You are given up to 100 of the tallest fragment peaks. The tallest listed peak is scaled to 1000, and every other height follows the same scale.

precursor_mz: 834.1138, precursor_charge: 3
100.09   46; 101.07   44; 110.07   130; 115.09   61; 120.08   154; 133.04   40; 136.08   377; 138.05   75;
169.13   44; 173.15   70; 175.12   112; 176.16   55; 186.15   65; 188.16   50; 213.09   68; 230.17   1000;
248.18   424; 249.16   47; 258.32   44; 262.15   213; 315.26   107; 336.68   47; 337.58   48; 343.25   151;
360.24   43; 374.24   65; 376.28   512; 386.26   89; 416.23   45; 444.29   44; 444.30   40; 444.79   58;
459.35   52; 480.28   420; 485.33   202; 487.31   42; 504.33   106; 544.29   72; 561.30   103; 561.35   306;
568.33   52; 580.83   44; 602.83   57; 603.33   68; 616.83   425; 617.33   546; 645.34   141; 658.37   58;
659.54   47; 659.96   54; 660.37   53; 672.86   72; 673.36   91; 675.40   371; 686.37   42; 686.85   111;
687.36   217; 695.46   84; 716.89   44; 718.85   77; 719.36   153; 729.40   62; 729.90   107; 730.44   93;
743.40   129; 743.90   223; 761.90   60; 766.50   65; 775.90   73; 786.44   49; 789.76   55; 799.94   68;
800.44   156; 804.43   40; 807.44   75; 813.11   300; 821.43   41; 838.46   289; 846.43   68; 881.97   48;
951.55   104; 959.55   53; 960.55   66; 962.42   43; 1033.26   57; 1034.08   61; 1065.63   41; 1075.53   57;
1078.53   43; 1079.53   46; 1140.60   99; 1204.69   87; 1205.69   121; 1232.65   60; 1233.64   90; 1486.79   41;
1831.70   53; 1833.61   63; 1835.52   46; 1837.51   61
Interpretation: [TMT6plex]-ITFRPDSADGM[Oxidation]LLYNGQK[TMT6plex] - almost certain
Molecular formula: C105[13C]8H180N26[15N]2O33S
Precursor mass error: -0.1 ppm
Intensity explained: 50%
Taxon: Mus musculus
Measured neutral mass: 2499.320 Da
Residues the ladder does not order: F3-R4, P5-D6, S7-D9
Peak annotations:
101.07	Imm-Q
120.08	Imm-F
136.08	Imm-Y
230.17	cleaved tag
315.26	a1
343.25	b1
374.24	b4 2+
376.28	y1
444.30	b2
480.28	b6 2+
487.31	y2-NH3
504.33	y2
561.35	y3
616.83	b9 2+
617.33	b9 2+ iso1
645.34	b10 2+
658.37	y4-NH3
675.40	y4
718.85	b11 2+
730.44	b4-NH3
821.43	y5-NH3
838.46	y5
951.55	y6
959.55	b6
1204.69	y9-CH4SO
1205.69	y9-CH4SO iso1
1232.65	b9
1233.64	b9 iso1

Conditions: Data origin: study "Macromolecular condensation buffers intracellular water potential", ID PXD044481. Sample: Mus musculus. Primary mouse lung fibroblasts were adapted for two weeks to different temperatures and medium osmolarities to study proteome and phosphoproteome adaptation to changes in water potential. Ten samples (five conditions in duplicate) were TMT-labelled, pooled and fractionated. Digested with trypsin. MS2 spectra: HCD, acquired on Q Exactive.